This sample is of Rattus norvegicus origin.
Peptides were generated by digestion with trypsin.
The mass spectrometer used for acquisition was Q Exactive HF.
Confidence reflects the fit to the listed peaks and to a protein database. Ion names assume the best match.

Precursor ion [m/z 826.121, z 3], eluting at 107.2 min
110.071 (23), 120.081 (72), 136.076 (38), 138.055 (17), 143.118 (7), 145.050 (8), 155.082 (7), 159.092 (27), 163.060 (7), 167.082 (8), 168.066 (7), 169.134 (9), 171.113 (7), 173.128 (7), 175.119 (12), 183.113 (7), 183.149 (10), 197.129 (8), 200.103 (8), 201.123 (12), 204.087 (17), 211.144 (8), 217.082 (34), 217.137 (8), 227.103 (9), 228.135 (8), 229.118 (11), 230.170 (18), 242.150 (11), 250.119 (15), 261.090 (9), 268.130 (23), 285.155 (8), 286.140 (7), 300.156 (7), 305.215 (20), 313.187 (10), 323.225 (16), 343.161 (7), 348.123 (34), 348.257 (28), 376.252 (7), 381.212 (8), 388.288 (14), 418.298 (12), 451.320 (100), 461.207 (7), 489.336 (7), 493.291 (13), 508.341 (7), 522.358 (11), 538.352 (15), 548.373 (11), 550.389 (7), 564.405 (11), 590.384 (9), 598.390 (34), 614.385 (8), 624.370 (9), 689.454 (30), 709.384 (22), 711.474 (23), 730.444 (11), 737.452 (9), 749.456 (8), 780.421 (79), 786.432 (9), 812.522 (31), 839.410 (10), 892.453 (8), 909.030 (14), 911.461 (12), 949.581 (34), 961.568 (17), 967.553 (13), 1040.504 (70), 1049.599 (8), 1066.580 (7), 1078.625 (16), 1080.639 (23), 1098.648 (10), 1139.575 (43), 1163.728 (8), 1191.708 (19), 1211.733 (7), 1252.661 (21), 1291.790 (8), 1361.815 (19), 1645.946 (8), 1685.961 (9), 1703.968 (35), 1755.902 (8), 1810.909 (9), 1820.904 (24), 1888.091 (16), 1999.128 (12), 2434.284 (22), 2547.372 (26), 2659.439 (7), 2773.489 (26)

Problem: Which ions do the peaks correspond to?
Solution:
451.320  y1
598.390  y2
711.474  y3
812.522  y4
949.581  y5
1078.625  y6
1191.708  y7
1361.815  y9
1703.968  y13
909.030  y14^2
1888.091  y15
217.082  b2
348.123  b3
461.207  b4
1685.961  y13-H2O
1999.128  y16-NH3
228.135  LGG internal
242.150  ALG internal
268.130  GVE-H2O internal
286.140  GVE internal
300.156  EGI internal
313.187  IQA internal
343.161  GGVE internal
110.071  H immonium
120.081  F immonium
305.215  intact tag

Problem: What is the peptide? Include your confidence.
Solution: TDMIQALGGVEGILEHTLFK(tmtpro)
P(correct): 99%
Could also be: nothing close